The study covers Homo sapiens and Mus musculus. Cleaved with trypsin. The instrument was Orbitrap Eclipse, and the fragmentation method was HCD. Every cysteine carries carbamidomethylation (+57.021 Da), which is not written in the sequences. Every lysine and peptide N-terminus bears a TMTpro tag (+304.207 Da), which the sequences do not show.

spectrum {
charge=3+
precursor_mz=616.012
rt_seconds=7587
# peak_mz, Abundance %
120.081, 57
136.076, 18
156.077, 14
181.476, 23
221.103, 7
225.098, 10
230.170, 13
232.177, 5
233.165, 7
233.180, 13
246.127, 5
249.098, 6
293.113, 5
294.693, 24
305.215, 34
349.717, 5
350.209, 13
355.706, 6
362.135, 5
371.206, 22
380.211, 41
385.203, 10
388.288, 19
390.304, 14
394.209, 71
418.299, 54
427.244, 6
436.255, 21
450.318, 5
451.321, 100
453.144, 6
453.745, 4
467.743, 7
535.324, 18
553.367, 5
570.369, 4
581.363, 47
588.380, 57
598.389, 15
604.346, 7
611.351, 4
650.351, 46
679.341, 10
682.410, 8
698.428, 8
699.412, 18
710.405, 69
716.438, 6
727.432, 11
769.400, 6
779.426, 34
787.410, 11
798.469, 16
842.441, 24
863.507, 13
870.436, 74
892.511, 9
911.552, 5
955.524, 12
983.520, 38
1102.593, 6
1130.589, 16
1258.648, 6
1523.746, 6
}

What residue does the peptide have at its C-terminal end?
K = lysine.

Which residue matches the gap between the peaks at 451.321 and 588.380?
The residue mass of histidine (H) is 137.059, which matches the gap of 137.059.

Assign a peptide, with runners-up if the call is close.
LYECLFQHK
Match confidence: 0.99

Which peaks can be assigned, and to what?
[(451.321, "y1+"), (870.436, "b4+"), (710.405, "b3+"), (120.081, "immonium F"), (588.380, "y2+"), (418.299, "b1+"), (581.363, "b2+"), (983.520, "b5+"), (305.215, "tag ion"), (294.693, "y2++"), (842.441, "a4+"), (136.076, "immonium Y"), (699.412, "y3-NH3+"), (1130.589, "b6+"), (390.304, "a1+"), (863.507, "y4+"), (350.209, "y3-NH3++"), (955.524, "a5+"), (698.428, "y3-H2O+"), (682.410, "a3+"), (1258.648, "b7+"), (716.438, "y3+"), (1102.593, "a6+"), (453.144, "internal YEC"), (293.113, "internal YE"), (553.367, "a2+"), (570.369, "y2-H2O+")]